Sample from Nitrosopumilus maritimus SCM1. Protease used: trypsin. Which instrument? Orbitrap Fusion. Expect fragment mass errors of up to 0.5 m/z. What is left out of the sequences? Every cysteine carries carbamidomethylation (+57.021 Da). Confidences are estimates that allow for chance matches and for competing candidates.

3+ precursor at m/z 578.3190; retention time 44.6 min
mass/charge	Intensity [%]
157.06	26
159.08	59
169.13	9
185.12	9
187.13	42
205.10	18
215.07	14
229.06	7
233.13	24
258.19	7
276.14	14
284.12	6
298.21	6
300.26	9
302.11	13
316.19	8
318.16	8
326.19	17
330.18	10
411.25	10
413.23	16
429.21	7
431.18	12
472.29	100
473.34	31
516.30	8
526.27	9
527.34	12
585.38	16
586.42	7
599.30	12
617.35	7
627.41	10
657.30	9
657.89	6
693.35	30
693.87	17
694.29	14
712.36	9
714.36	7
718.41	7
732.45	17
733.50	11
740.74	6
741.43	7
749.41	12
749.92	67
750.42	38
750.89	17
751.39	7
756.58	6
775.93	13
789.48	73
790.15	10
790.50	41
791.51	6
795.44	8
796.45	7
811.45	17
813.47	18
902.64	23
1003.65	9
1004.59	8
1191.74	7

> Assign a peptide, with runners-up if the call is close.
SVDVDTLTIGFIPVEK [99%]

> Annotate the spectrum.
{"159.08": "a2", "169.13": "b2-18", "187.13": "b2", "258.19": "y2-18", "276.14": "y2", "284.12": "b3-18", "302.11": "b3", "472.29": "y4", "473.34": "y4 M+1", "516.30": "b5", "585.38": "y5", "586.42": "y5 M+1", "599.30": "b6-18", "617.35": "b6", "657.89": "y12-18^2+", "712.36": "b7-18", "714.36": "y6-18", "732.45": "y6", "789.48": "y7", "902.64": "y8", "1003.65": "y9"}

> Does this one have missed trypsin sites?
No.

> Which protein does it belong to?
Phosphonate ABC transporter, periplasmic phosphonate-binding protein (Nmar_0875, A9A1D6), residues 75 to 90.